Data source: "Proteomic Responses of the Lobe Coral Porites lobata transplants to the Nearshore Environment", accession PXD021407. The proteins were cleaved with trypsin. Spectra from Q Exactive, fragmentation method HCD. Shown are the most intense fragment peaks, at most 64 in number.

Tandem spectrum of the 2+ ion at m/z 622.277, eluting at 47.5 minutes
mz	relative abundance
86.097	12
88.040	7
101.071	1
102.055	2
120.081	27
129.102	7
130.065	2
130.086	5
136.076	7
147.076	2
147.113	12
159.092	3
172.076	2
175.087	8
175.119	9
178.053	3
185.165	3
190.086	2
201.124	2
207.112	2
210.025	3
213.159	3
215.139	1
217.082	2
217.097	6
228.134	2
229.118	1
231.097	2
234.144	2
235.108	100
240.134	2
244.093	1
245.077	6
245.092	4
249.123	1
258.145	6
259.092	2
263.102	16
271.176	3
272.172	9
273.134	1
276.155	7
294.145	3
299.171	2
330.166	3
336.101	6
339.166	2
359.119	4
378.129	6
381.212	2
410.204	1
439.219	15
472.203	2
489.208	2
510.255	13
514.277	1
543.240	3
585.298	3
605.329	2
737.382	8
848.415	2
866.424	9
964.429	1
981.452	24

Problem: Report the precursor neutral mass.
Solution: Take the m/z, subtract 1.00728, multiply what remains by 2, and you get 1242.539 Da.

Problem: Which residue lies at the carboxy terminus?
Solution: K, lysine.

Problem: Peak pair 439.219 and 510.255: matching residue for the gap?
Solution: The two peaks differ by 71.036; this matches alanine (A), residue mass 71.037.

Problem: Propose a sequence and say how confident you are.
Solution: DFDENLAYEK (0.99)

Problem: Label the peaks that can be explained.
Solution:
mz,ion
147.113,y1 +K
276.155,y2 +E
439.219,y3 +Y
510.255,y4 +A
737.382,y6 +NL
866.424,y7 +E
981.452,y8 +D
263.102,b2 +DF
378.129,b3 +D
129.102,y1-H2O
130.086,y1-NH3
258.145,y2-H2O
605.329,y5-H2O
848.415,y7-H2O
964.429,y8-NH3
245.092,b2-H2O
88.040,a1
235.108,a2
217.082,DE-CO internal
228.134,NL internal
244.093,EN internal
245.077,DE internal
299.171,NLA internal
359.119,DEN internal
472.203,DENL internal
86.097,imm(L/I)
102.055,imm(E)
120.081,imm(F)
136.076,imm(Y)

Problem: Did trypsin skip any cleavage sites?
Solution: None present.